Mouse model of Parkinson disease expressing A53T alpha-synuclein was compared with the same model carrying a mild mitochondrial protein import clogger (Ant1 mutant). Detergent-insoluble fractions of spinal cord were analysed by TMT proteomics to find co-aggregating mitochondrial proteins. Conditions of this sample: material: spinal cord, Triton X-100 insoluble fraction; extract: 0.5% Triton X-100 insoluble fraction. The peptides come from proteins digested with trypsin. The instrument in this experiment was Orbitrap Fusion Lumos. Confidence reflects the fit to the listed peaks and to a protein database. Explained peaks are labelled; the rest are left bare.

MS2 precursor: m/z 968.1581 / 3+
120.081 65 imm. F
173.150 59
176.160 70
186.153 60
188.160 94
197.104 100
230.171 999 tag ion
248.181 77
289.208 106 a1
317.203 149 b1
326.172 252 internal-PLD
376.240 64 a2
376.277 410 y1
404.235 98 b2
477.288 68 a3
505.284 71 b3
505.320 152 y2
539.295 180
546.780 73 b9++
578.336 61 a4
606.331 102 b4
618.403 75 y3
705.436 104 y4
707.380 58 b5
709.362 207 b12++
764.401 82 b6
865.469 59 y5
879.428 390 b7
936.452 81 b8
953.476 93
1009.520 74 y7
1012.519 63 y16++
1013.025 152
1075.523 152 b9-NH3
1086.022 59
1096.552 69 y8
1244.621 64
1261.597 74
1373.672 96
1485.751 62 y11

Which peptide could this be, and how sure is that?
(+229.16)-SSTTTGDGRPLDIEFSGSC(+57.02)SLEK(+229.16)
Match probability: 0.99